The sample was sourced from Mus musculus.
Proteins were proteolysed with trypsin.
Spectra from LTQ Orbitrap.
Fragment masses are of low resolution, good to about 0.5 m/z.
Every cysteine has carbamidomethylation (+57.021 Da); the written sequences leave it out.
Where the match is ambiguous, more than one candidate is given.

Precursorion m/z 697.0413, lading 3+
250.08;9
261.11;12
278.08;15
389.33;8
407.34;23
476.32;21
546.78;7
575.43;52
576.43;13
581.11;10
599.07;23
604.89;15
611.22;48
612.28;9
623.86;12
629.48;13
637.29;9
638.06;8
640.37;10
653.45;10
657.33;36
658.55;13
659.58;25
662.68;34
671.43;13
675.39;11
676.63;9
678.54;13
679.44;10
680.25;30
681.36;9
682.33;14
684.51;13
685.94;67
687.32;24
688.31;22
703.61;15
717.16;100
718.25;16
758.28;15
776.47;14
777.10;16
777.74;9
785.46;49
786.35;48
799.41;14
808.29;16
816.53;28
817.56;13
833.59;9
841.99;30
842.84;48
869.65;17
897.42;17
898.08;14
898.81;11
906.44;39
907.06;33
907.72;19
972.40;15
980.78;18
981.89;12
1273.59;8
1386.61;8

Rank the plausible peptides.
NYELHPDKYILKVSQGGK
Match probability: 99%

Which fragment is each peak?
261.11 (y3 or b2-NH3); 278.08 (b2); 389.33 (y4); 476.32 (y5); 546.78 (y10^2); 575.43 (y6); 576.43 (y6 13C); 581.11 (b9^2); 611.22 (y11^2); 637.29 (b10^2); 640.37 (b5-NH3); 657.33 (b5); 703.61 (y7); 717.16 (y13^2); 758.28 (b12^2); 776.47 (y14-H2O^2); 785.46 (y14^2); 816.53 (y8); 817.56 (y8 13C); 841.99 (y15^2); 906.44 (y16^2); 972.40 (b17^2); 1273.59 (b10)

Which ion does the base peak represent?
That's y13^2 at m/z 717.16, in other words the last 13 residues (PDKYILKVSQGGK), charge 2+.